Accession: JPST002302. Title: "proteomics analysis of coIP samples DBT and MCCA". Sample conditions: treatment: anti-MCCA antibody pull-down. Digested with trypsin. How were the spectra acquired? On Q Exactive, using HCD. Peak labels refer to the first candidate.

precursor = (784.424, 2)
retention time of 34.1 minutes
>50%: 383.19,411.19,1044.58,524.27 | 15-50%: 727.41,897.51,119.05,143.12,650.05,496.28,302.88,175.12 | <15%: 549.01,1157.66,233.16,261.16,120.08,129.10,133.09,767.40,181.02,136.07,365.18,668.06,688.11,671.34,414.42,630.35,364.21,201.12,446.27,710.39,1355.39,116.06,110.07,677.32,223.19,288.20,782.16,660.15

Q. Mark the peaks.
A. 383.19 a4 | 411.19 b4 | 1044.58 y10 | 524.27 b5 | 727.41 y7 | 897.51 y9 | 496.28 a5 | 175.12 y1 | 1157.66 y11 | 233.16 int IF-CO | 261.16 int IF | 120.08 imm. F | 671.34 b6 | 630.35 y6 | 364.21 y7 2+ | 446.27 y4 | 710.39 y7-NH3 | 288.20 y2

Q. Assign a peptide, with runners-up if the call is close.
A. [-17.0265]-QEGIIFIGPPSSAIR
Confidence in the match: confident

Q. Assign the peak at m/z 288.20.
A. The peak at m/z 288.20 is y2: the last 2 residues (IR), charge 1+.

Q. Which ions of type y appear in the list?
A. y1, y2, y4, y6, y7, y9, y10 and y11.

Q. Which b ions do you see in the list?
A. b4, b5 and b6.